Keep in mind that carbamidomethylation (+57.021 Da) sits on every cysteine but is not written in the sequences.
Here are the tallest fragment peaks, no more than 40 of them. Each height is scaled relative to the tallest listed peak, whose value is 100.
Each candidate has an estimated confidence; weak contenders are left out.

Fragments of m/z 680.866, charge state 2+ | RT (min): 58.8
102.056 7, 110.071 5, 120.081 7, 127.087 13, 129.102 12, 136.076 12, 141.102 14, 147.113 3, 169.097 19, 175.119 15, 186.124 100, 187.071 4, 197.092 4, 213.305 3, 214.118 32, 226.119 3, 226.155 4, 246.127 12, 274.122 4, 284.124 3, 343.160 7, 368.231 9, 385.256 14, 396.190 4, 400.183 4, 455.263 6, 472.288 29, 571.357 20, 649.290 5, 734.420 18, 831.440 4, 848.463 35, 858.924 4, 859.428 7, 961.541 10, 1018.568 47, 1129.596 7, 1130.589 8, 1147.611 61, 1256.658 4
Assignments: 102.056 imm E, 136.076 imm Y, 175.119 y1, 186.124 a2, 187.071 int(EG), 197.092 b2-NH3, 214.118 b2, 343.160 b3, 368.231 y3-NH3, 385.256 y3, 400.183 b4, 455.263 y4-NH3, 472.288 y4, 571.357 y5, 734.420 y6, 831.440 y7-NH3, 848.463 y7, 961.541 y8, 1018.568 y9, 1129.596 y10-H2O, 1130.589 y10-NH3, 1147.611 y10
Likeliest peptide: NVEGLNYVSPIR
Assignment confidence: very high, 99%
Chemical formula: C60H97N17O19
Calculated mass: 1359.7147 Da
Bond coverage: 9 of 11
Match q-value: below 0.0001
Taxon: Dreissena polymorpha
Measured neutral mass: 1359.717 Da
Residues whose order the peaks leave open: N1-V2, P10-I11

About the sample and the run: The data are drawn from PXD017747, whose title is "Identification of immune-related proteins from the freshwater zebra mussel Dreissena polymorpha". Derived from Dreissena polymorpha. Peptides were generated by digestion with trypsin. Tandem mass spectra were obtained on Q Exactive HF.